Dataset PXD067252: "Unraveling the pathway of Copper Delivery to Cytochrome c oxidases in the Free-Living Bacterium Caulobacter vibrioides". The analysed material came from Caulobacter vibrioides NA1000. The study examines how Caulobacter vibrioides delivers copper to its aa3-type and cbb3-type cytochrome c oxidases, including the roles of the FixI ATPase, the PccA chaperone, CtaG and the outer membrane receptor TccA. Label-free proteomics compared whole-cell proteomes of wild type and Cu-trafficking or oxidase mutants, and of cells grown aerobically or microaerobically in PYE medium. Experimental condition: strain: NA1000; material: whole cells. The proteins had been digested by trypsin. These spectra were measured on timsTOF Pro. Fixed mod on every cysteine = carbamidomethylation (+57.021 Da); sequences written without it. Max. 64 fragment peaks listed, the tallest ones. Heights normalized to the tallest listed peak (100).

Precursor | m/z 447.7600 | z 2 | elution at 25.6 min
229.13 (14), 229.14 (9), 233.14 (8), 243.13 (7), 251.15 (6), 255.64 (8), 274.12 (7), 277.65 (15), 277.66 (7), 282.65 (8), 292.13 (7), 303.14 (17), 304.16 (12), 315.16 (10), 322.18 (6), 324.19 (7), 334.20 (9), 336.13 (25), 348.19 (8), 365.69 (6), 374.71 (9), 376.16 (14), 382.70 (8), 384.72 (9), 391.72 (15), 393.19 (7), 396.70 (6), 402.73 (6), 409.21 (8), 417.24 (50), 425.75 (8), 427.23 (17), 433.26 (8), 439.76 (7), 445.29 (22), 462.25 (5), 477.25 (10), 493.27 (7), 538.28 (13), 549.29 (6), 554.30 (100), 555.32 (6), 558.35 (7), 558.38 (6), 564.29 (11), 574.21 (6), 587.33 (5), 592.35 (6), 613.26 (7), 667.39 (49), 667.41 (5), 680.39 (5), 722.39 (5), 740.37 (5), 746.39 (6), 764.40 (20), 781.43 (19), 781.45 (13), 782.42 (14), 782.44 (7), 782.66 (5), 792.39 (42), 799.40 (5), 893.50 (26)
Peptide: INHLEIR (prob. 55%) / INLHEIR (prob. 35%)
Observed mass: 893.505 Da
Peak annotations, taking the likeliest candidate:
229.13 14 n/a
229.14 9 n/a
233.14 8 n/a
243.13 7 n/a
251.15 6 n/a
255.64 8 n/a
274.12 7 n/a
277.65 15 n/a
277.66 7 n/a
282.65 8 n/a
292.13 7 n/a
303.14 17 n/a
304.16 12 b5++
315.16 10 n/a
322.18 6 n/a
324.19 7 n/a
334.20 9 y5++
336.13 25 n/a
348.19 8 n/a
365.69 6 n/a
374.71 9 n/a
376.16 14 n/a
382.70 8 y6-NH3++
384.72 9 n/a
391.72 15 n/a
393.19 7 n/a
396.70 6 n/a
402.73 6 n/a
409.21 8 n/a
417.24 50 y3
425.75 8 n/a
427.23 17 n/a
433.26 8 n/a
439.76 7 n/a
445.29 22 n/a
462.25 5 n/a
477.25 10 n/a
493.27 7 int(HLEI)
538.28 13 n/a
549.29 6 n/a
554.30 100 n/a
555.32 6 n/a
558.35 7 n/a
558.38 6 n/a
564.29 11 n/a
574.21 6 n/a
587.33 5 n/a
592.35 6 n/a
613.26 7 n/a
667.39 49 y5
667.41 5 n/a
680.39 5 n/a
722.39 5 n/a
740.37 5 n/a
746.39 6 n/a
764.40 20 y6-NH3
781.43 19 y6
781.45 13 n/a
782.42 14 n/a
782.44 7 n/a
782.66 5 n/a
792.39 42 n/a
799.40 5 n/a
893.50 26 n/a